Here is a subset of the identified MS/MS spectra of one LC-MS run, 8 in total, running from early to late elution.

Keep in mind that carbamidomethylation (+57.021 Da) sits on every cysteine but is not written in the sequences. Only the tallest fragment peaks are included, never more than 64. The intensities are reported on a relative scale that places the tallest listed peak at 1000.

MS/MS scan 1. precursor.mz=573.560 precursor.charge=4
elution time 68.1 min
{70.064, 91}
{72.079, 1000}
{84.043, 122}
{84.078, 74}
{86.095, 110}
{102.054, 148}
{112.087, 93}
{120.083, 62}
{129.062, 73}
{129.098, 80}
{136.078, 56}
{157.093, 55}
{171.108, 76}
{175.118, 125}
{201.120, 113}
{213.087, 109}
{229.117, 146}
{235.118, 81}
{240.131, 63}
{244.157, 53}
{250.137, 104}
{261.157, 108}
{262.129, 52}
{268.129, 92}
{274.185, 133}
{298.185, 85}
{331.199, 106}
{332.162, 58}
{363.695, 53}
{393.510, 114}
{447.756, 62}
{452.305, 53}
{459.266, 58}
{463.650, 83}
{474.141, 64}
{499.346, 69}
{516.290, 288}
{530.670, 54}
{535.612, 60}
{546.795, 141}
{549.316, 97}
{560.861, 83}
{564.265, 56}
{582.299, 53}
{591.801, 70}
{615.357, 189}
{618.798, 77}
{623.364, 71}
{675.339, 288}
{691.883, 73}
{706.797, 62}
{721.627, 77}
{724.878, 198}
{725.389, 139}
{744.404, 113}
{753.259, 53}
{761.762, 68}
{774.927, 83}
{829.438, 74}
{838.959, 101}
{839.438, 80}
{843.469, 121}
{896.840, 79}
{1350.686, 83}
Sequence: KFPHIPGTDVAGEVVEVGQGVR (probable)
Assigned peaks:
{70.064, 91} = imm P
{72.079, 1000} = imm V
{84.043, 122} = imm E-H2O
{84.078, 74} = none
{86.095, 110} = imm L/I
{102.054, 148} = imm E
{112.087, 93} = imm R-NH3
{120.083, 62} = imm F
{129.062, 73} = none
{129.098, 80} = none
{136.078, 56} = none
{157.093, 55} = none
{171.108, 76} = none
{175.118, 125} = y1
{201.120, 113} = none
{213.087, 109} = none
{229.117, 146} = internal EV
{235.118, 81} = internal PH
{240.131, 63} = none
{244.157, 53} = none
{250.137, 104} = y5-NH3²⁺
{261.157, 108} = none
{262.129, 52} = none
{268.129, 92} = none
{274.185, 133} = y2
{298.185, 85} = none
{331.199, 106} = none
{332.162, 58} = none
{363.695, 53} = y7-H2O²⁺
{393.510, 114} = none
{447.756, 62} = none
{452.305, 53} = none
{459.266, 58} = y4
{463.650, 83} = none
{474.141, 64} = none
{499.346, 69} = none
{516.290, 288} = y5
{530.670, 54} = none
{535.612, 60} = none
{546.795, 141} = b10²⁺
{549.316, 97} = none
{560.861, 83} = none
{564.265, 56} = none
{582.299, 53} = none
{591.801, 70} = y12-NH3²⁺
{615.357, 189} = y6
{618.798, 77} = none
{623.364, 71} = b5
{675.339, 288} = b13²⁺
{691.883, 73} = none
{706.797, 62} = none
{721.627, 77} = none
{724.878, 198} = b14²⁺
{725.389, 139} = none
{744.404, 113} = y7
{753.259, 53} = none
{761.762, 68} = none
{774.927, 83} = none
{829.438, 74} = none
{838.959, 101} = none
{839.438, 80} = none
{843.469, 121} = y8
{896.840, 79} = none
{1350.686, 83} = none

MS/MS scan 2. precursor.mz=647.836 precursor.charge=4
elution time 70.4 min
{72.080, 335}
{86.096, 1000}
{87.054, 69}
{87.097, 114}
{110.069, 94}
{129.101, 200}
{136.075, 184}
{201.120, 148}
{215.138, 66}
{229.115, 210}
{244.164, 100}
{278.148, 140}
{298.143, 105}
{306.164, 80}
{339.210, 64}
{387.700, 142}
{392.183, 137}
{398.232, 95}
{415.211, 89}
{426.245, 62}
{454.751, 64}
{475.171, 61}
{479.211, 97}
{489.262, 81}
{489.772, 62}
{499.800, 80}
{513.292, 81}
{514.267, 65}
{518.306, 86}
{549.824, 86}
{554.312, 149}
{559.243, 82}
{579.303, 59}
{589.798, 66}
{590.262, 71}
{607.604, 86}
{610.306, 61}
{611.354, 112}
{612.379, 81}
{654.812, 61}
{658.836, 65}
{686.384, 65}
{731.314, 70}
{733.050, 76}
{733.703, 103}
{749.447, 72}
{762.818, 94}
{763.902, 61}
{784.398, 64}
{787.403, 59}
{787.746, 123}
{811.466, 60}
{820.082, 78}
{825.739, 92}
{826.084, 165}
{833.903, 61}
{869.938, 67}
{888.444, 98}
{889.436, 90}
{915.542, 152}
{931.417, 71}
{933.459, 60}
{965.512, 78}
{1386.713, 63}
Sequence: IDYSGEKPATPLLDSINYPVHMK (probable)
Assigned peaks:
{72.080, 335} = imm V
{86.096, 1000} = imm L/I
{87.054, 69} = imm N
{87.097, 114} = imm L/I 13C
{110.069, 94} = imm H
{129.101, 200} = y1-H2O
{136.075, 184} = imm Y
{201.120, 148} = a2
{215.138, 66} = none
{229.115, 210} = b2
{244.164, 100} = none
{278.148, 140} = y2
{298.143, 105} = none
{306.164, 80} = none
{339.210, 64} = none
{387.700, 142} = y6²⁺
{392.183, 137} = b3
{398.232, 95} = none
{415.211, 89} = y3
{426.245, 62} = none
{454.751, 64} = none
{475.171, 61} = none
{479.211, 97} = b4
{489.262, 81} = none
{489.772, 62} = none
{499.800, 80} = none
{513.292, 81} = none
{514.267, 65} = none
{518.306, 86} = none
{549.824, 86} = none
{554.312, 149} = none
{559.243, 82} = none
{579.303, 59} = none
{589.798, 66} = none
{590.262, 71} = none
{607.604, 86} = none
{610.306, 61} = none
{611.354, 112} = none
{612.379, 81} = none
{654.812, 61} = none
{658.836, 65} = y11²⁺
{686.384, 65} = none
{731.314, 70} = none
{733.050, 76} = y20³⁺
{733.703, 103} = none
{749.447, 72} = none
{762.818, 94} = none
{763.902, 61} = y13²⁺
{784.398, 64} = none
{787.403, 59} = y21³⁺
{787.746, 123} = none
{811.466, 60} = none
{820.082, 78} = none
{825.739, 92} = y22³⁺
{826.084, 165} = none
{833.903, 61} = none
{869.938, 67} = none
{888.444, 98} = y7
{889.436, 90} = none
{915.542, 152} = none
{931.417, 71} = none
{933.459, 60} = none
{965.512, 78} = none
{1386.713, 63} = none

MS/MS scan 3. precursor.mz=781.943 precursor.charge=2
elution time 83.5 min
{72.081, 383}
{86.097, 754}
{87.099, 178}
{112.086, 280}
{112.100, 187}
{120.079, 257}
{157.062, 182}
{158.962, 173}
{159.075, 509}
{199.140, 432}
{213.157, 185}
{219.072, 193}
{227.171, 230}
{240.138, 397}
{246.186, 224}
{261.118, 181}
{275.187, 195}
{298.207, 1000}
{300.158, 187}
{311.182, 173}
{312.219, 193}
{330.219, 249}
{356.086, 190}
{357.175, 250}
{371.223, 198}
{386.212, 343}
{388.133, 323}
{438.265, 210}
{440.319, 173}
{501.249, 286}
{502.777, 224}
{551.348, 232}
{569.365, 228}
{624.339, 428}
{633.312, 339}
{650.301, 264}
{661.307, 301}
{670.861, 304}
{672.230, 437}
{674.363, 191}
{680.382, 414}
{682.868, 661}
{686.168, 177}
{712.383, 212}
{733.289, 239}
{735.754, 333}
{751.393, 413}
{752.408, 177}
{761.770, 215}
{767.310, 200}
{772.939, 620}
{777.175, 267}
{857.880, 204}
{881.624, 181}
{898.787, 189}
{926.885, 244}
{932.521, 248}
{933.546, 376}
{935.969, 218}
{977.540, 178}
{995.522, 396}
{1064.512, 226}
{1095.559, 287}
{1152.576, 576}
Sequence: VVVLGTGWAGTSFLR (probable)
Assigned peaks:
{72.081, 383} = imm V
{86.097, 754} = imm L/I
{87.099, 178} = imm L/I 13C
{112.086, 280} = imm R-NH3
{112.100, 187} = none
{120.079, 257} = imm F
{157.062, 182} = none
{158.962, 173} = none
{159.075, 509} = none
{199.140, 432} = none
{213.157, 185} = none
{219.072, 193} = none
{227.171, 230} = none
{240.138, 397} = none
{246.186, 224} = none
{261.118, 181} = none
{275.187, 195} = none
{298.207, 1000} = none
{300.158, 187} = none
{311.182, 173} = none
{312.219, 193} = none
{330.219, 249} = none
{356.086, 190} = none
{357.175, 250} = none
{371.223, 198} = none
{386.212, 343} = none
{388.133, 323} = none
{438.265, 210} = none
{440.319, 173} = none
{501.249, 286} = none
{502.777, 224} = none
{551.348, 232} = b6-H2O
{569.365, 228} = b6
{624.339, 428} = none
{633.312, 339} = none
{650.301, 264} = none
{661.307, 301} = none
{670.861, 304} = none
{672.230, 437} = none
{674.363, 191} = y13-NH3²⁺
{680.382, 414} = none
{682.868, 661} = y13²⁺
{686.168, 177} = none
{712.383, 212} = none
{733.289, 239} = none
{735.754, 333} = none
{751.393, 413} = none
{752.408, 177} = none
{761.770, 215} = none
{767.310, 200} = none
{772.939, 620} = prec-H2O²⁺
{777.175, 267} = none
{857.880, 204} = none
{881.624, 181} = none
{898.787, 189} = none
{926.885, 244} = none
{932.521, 248} = none
{933.546, 376} = none
{935.969, 218} = none
{977.540, 178} = none
{995.522, 396} = none
{1064.512, 226} = none
{1095.559, 287} = y10
{1152.576, 576} = y11

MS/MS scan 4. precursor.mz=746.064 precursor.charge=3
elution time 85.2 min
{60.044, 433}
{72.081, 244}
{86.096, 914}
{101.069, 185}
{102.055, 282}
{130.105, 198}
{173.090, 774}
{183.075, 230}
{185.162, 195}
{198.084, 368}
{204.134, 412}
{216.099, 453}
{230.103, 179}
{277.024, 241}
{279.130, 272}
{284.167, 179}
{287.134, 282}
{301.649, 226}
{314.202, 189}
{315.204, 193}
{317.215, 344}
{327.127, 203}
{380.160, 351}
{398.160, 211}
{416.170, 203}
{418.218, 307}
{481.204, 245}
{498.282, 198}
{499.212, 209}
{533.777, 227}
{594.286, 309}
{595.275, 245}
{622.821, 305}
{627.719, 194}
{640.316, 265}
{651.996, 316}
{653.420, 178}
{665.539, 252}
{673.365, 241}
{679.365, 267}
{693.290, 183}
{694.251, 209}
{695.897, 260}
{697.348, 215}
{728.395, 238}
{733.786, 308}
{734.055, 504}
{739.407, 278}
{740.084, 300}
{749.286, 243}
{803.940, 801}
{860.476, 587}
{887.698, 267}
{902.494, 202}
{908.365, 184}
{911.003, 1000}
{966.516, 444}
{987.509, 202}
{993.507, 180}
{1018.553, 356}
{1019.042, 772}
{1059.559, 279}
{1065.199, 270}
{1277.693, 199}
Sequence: EASQTLESLLVSGDKDFVIGK (probable)
Assigned peaks:
{60.044, 433} = imm S
{72.081, 244} = imm V
{86.096, 914} = imm L/I
{101.069, 185} = imm Q
{102.055, 282} = a1
{130.105, 198} = none
{173.090, 774} = a2
{183.075, 230} = b2-H2O
{185.162, 195} = none
{198.084, 368} = none
{204.134, 412} = y2
{216.099, 453} = none
{230.103, 179} = none
{277.024, 241} = none
{279.130, 272} = none
{284.167, 179} = none
{287.134, 282} = internal ASQ
{301.649, 226} = none
{314.202, 189} = none
{315.204, 193} = none
{317.215, 344} = y3
{327.127, 203} = none
{380.160, 351} = none
{398.160, 211} = b4-H2O
{416.170, 203} = b4
{418.218, 307} = none
{481.204, 245} = none
{498.282, 198} = none
{499.212, 209} = b5-H2O
{533.777, 227} = none
{594.286, 309} = none
{595.275, 245} = none
{622.821, 305} = none
{627.719, 194} = none
{640.316, 265} = none
{651.996, 316} = none
{653.420, 178} = none
{665.539, 252} = none
{673.365, 241} = none
{679.365, 267} = y19³⁺
{693.290, 183} = none
{694.251, 209} = none
{695.897, 260} = y13²⁺
{697.348, 215} = none
{728.395, 238} = none
{733.786, 308} = none
{734.055, 504} = none
{739.407, 278} = y14²⁺
{740.084, 300} = none
{749.286, 243} = none
{803.940, 801} = y15²⁺
{860.476, 587} = y16²⁺
{887.698, 267} = none
{902.494, 202} = y17-NH3²⁺
{908.365, 184} = none
{911.003, 1000} = y17²⁺
{966.516, 444} = y18-NH3²⁺
{987.509, 202} = none
{993.507, 180} = none
{1018.553, 356} = y19²⁺
{1019.042, 772} = none
{1059.559, 279} = none
{1065.199, 270} = none
{1277.693, 199} = y12

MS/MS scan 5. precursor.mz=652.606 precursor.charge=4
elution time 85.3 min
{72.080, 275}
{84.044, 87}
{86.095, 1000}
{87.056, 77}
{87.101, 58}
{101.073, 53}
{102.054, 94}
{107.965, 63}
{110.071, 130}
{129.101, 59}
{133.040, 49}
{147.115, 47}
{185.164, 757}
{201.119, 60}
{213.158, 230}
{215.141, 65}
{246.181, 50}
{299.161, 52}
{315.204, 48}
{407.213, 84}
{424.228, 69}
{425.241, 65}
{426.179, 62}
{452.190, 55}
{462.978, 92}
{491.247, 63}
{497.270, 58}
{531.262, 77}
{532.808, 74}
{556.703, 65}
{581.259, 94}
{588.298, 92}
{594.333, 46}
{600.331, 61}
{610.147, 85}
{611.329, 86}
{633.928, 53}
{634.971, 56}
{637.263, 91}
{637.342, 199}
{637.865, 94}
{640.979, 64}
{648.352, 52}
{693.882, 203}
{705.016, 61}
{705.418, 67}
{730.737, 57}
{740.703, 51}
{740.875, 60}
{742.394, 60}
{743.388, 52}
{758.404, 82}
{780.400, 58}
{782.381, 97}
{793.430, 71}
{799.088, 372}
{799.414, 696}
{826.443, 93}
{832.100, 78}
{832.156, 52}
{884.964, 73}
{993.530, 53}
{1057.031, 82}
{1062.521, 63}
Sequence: LVGLLHDTGSVEIVILCHGFQATK (probable)
Assigned peaks:
{72.080, 275} = imm V
{84.044, 87} = imm E-H2O
{86.095, 1000} = imm L/I
{87.056, 77} = none
{87.101, 58} = none
{101.073, 53} = none
{102.054, 94} = imm E
{107.965, 63} = none
{110.071, 130} = imm H
{129.101, 59} = y1-H2O
{133.040, 49} = none
{147.115, 47} = y1
{185.164, 757} = a2
{201.119, 60} = none
{213.158, 230} = b2
{215.141, 65} = none
{246.181, 50} = none
{299.161, 52} = none
{315.204, 48} = none
{407.213, 84} = none
{424.228, 69} = none
{425.241, 65} = b8²⁺
{426.179, 62} = none
{452.190, 55} = none
{462.978, 92} = none
{491.247, 63} = none
{497.270, 58} = b10²⁺
{531.262, 77} = y9²⁺
{532.808, 74} = none
{556.703, 65} = none
{581.259, 94} = none
{588.298, 92} = none
{594.333, 46} = y5
{600.331, 61} = none
{610.147, 85} = none
{611.329, 86} = b12²⁺
{633.928, 53} = none
{634.971, 56} = none
{637.263, 91} = none
{637.342, 199} = y11²⁺
{637.865, 94} = none
{640.979, 64} = none
{648.352, 52} = prec-NH3⁴⁺
{693.882, 203} = y12²⁺
{705.016, 61} = none
{705.418, 67} = none
{730.737, 57} = none
{740.703, 51} = none
{740.875, 60} = none
{742.394, 60} = y20³⁺
{743.388, 52} = none
{758.404, 82} = y13²⁺
{780.400, 58} = none
{782.381, 97} = none
{793.430, 71} = none
{799.088, 372} = y22³⁺
{799.414, 696} = y14-NH3²⁺
{826.443, 93} = none
{832.100, 78} = y23³⁺
{832.156, 52} = none
{884.964, 73} = none
{993.530, 53} = b10
{1057.031, 82} = none
{1062.521, 63} = none

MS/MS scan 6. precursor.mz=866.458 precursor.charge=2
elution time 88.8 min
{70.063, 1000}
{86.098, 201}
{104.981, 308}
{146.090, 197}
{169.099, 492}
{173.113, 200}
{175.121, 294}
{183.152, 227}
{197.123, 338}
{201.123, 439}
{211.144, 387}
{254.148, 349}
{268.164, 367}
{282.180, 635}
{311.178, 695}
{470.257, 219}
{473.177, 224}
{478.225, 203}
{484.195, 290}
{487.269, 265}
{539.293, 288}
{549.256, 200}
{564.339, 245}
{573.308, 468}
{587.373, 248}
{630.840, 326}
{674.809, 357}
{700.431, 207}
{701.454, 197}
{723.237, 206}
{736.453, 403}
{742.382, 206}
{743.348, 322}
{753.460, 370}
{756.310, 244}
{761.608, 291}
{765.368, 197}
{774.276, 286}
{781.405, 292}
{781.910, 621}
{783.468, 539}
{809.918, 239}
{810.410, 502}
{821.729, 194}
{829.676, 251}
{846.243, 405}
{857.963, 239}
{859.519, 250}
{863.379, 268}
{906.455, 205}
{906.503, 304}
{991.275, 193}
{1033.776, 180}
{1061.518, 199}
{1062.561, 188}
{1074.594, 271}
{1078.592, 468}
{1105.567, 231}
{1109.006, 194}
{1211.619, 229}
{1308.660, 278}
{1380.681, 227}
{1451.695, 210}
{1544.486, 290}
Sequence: LPAAADDGYSALLWLR (confident)
Assigned peaks:
{70.063, 1000} = imm P
{86.098, 201} = imm L/I
{104.981, 308} = none
{146.090, 197} = none
{169.099, 492} = none
{173.113, 200} = none
{175.121, 294} = y1
{183.152, 227} = a2
{197.123, 338} = none
{201.123, 439} = none
{211.144, 387} = b2
{254.148, 349} = none
{268.164, 367} = none
{282.180, 635} = b3
{311.178, 695} = none
{470.257, 219} = none
{473.177, 224} = none
{478.225, 203} = none
{484.195, 290} = none
{487.269, 265} = none
{539.293, 288} = b6
{549.256, 200} = none
{564.339, 245} = none
{573.308, 468} = none
{587.373, 248} = y4
{630.840, 326} = none
{674.809, 357} = none
{700.431, 207} = none
{701.454, 197} = none
{723.237, 206} = none
{736.453, 403} = none
{742.382, 206} = none
{743.348, 322} = none
{753.460, 370} = none
{756.310, 244} = none
{761.608, 291} = none
{765.368, 197} = none
{774.276, 286} = none
{781.405, 292} = none
{781.910, 621} = none
{783.468, 539} = none
{809.918, 239} = y15²⁺
{810.410, 502} = none
{821.729, 194} = none
{829.676, 251} = none
{846.243, 405} = none
{857.963, 239} = none
{859.519, 250} = none
{863.379, 268} = none
{906.455, 205} = none
{906.503, 304} = none
{991.275, 193} = none
{1033.776, 180} = none
{1061.518, 199} = none
{1062.561, 188} = none
{1074.594, 271} = none
{1078.592, 468} = y9
{1105.567, 231} = none
{1109.006, 194} = none
{1211.619, 229} = none
{1308.660, 278} = y11
{1380.681, 227} = none
{1451.695, 210} = none
{1544.486, 290} = none

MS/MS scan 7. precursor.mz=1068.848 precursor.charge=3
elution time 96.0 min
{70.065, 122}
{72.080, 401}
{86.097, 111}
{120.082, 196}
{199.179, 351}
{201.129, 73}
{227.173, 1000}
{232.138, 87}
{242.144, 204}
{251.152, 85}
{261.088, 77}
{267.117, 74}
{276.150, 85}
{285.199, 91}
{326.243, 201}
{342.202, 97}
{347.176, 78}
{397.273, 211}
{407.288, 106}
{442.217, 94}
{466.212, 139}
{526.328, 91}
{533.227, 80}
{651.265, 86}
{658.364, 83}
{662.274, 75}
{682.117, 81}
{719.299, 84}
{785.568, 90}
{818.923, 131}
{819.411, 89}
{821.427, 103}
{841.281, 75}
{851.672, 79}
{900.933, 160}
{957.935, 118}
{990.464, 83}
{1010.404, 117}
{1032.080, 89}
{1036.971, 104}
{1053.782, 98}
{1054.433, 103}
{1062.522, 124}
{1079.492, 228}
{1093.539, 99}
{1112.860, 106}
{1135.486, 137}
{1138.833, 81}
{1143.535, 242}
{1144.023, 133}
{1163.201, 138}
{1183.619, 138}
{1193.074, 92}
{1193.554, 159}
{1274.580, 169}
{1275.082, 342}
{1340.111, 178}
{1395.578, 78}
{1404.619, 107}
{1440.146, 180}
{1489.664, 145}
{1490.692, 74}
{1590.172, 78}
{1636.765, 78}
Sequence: LLVAEMYVQGWDYPLHLGVTEAGEGEDGR (confident)
Assigned peaks:
{70.065, 122} = imm P
{72.080, 401} = imm V
{86.097, 111} = imm L/I
{120.082, 196} = none
{199.179, 351} = a2
{201.129, 73} = none
{227.173, 1000} = b2
{232.138, 87} = y2
{242.144, 204} = none
{251.152, 85} = none
{261.088, 77} = internal EM
{267.117, 74} = y5²⁺
{276.150, 85} = none
{285.199, 91} = none
{326.243, 201} = b3
{342.202, 97} = none
{347.176, 78} = none
{397.273, 211} = b4
{407.288, 106} = none
{442.217, 94} = none
{466.212, 139} = none
{526.328, 91} = b5
{533.227, 80} = y5
{651.265, 86} = none
{658.364, 83} = none
{662.274, 75} = y6
{682.117, 81} = none
{719.299, 84} = y7
{785.568, 90} = none
{818.923, 131} = none
{819.411, 89} = none
{821.427, 103} = none
{841.281, 75} = none
{851.672, 79} = none
{900.933, 160} = none
{957.935, 118} = y18²⁺
{990.464, 83} = none
{1010.404, 117} = none
{1032.080, 89} = none
{1036.971, 104} = none
{1053.782, 98} = none
{1054.433, 103} = none
{1062.522, 124} = none
{1079.492, 228} = y20²⁺
{1093.539, 99} = none
{1112.860, 106} = none
{1135.486, 137} = none
{1138.833, 81} = none
{1143.535, 242} = y21²⁺
{1144.023, 133} = none
{1163.201, 138} = none
{1183.619, 138} = none
{1193.074, 92} = y22²⁺
{1193.554, 159} = none
{1274.580, 169} = y23²⁺
{1275.082, 342} = y23²⁺ 13C
{1340.111, 178} = y24²⁺
{1395.578, 78} = none
{1404.619, 107} = y25²⁺
{1440.146, 180} = y26²⁺
{1489.664, 145} = y27²⁺
{1490.692, 74} = none
{1590.172, 78} = none
{1636.765, 78} = y16

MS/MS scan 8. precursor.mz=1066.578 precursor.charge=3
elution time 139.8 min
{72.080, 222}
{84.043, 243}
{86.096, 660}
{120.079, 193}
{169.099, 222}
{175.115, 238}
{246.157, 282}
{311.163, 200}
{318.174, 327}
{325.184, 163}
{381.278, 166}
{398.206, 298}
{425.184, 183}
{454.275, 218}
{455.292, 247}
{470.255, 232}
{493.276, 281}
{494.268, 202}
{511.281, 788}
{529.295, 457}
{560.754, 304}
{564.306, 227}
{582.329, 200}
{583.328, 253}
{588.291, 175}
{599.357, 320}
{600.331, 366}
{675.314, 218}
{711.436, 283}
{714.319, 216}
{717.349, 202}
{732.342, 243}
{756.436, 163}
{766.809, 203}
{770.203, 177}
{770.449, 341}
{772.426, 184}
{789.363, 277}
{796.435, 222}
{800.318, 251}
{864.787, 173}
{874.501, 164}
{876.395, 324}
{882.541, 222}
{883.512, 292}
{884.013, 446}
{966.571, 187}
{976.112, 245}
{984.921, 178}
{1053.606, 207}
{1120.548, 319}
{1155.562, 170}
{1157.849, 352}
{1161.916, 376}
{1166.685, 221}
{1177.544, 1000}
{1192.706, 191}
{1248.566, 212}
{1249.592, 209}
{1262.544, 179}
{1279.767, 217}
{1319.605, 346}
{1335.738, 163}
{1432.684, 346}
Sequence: GSLGTIAPIAIGFIVGANILAAGPFSGGSMNPAR (probable)
Assigned peaks:
{72.080, 222} = imm V
{84.043, 243} = none
{86.096, 660} = imm L/I
{120.079, 193} = imm F
{169.099, 222} = none
{175.115, 238} = y1
{246.157, 282} = y2
{311.163, 200} = none
{318.174, 327} = none
{325.184, 163} = none
{381.278, 166} = none
{398.206, 298} = b5-H2O
{425.184, 183} = none
{454.275, 218} = none
{455.292, 247} = none
{470.255, 232} = none
{493.276, 281} = none
{494.268, 202} = none
{511.281, 788} = b6-H2O
{529.295, 457} = b6
{560.754, 304} = y11²⁺
{564.306, 227} = none
{582.329, 200} = b7-H2O
{583.328, 253} = none
{588.291, 175} = y5
{599.357, 320} = none
{600.331, 366} = b7
{675.314, 218} = y6
{711.436, 283} = none
{714.319, 216} = y7-H2O
{717.349, 202} = none
{732.342, 243} = y7
{756.436, 163} = none
{766.809, 203} = none
{770.203, 177} = none
{770.449, 341} = none
{772.426, 184} = none
{789.363, 277} = y8
{796.435, 222} = none
{800.318, 251} = none
{864.787, 173} = none
{874.501, 164} = none
{876.395, 324} = y9
{882.541, 222} = none
{883.512, 292} = none
{884.013, 446} = none
{966.571, 187} = none
{976.112, 245} = none
{984.921, 178} = none
{1053.606, 207} = none
{1120.548, 319} = none
{1155.562, 170} = none
{1157.849, 352} = none
{1161.916, 376} = none
{1166.685, 221} = none
{1177.544, 1000} = y12
{1192.706, 191} = none
{1248.566, 212} = y13
{1249.592, 209} = none
{1262.544, 179} = none
{1279.767, 217} = none
{1319.605, 346} = y14
{1335.738, 163} = none
{1432.684, 346} = y15

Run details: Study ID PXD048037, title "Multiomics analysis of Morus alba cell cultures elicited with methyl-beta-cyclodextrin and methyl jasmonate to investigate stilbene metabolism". Origin (species): Morus alba. Recorded for this sample: material: suspension culture cells; extract: total protein, phenol extraction, tryptic digest; time: 48 h. Proteins were cut into peptides with trypsin. MS2 spectra: CID, acquired on 6550 iFunnel Q-TOF LC/MS.